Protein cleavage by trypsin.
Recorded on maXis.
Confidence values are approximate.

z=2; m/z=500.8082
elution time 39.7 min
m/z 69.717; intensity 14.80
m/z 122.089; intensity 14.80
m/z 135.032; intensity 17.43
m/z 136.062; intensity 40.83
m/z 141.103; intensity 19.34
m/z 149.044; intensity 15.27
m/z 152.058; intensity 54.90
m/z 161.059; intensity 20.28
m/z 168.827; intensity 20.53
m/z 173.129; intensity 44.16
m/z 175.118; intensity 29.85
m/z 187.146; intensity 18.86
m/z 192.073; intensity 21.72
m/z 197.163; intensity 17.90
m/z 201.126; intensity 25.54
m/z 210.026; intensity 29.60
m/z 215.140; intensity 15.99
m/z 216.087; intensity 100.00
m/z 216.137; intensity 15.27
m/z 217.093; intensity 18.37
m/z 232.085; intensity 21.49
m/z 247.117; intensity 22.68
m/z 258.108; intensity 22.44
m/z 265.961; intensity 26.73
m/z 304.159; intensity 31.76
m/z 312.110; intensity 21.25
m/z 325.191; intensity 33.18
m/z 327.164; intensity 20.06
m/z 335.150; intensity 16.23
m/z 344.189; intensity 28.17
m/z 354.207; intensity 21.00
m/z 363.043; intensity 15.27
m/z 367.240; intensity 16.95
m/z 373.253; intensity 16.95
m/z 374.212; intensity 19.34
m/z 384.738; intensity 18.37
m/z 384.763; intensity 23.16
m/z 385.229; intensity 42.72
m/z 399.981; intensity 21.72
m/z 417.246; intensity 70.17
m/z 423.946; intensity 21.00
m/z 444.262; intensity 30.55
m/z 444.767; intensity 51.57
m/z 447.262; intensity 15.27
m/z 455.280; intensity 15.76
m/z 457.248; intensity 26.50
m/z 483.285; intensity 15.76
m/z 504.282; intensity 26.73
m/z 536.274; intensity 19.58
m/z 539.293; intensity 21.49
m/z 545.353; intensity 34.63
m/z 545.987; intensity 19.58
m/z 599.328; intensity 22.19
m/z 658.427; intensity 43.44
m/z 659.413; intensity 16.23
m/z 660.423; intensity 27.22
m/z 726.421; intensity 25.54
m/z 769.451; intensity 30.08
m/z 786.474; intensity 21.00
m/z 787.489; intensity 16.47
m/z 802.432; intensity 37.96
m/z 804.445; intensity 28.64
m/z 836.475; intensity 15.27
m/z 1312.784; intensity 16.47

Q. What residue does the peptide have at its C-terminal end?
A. Arginine (R).

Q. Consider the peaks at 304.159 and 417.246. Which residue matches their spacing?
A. The distance between the peaks is 113.087, which fits the residue mass of leucine or isoleucine (L/I), 113.084.

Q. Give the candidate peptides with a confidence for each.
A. ITQIKIER [0.99]

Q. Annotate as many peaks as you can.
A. 175.12 [y1]; 187.15 [a2]; 215.14 [b2]; 304.16 [y2]; 325.19 [b3-H2O]; 384.74 [y6-H2O 2+]; 385.23 [y6-NH3 2+]; 417.25 [y3]; 444.26 [y7 2+]; 658.43 [y5]; 769.45 [y6-NH3]; 786.47 [y6]

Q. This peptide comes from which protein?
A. Small ribosomal subunit protein uS3c (rps3, Q08365), residues 76 to 83.

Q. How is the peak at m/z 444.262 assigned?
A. You are looking at y7 2+ at m/z 444.262, which corresponds to the last 7 residues (TQIKIER), charge 2+.

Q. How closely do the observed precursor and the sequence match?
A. The computed m/z is 500.8111; the error is therefore -5.8 ppm.

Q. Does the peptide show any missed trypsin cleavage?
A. Missed cleavages: 1; C-terminal to K5.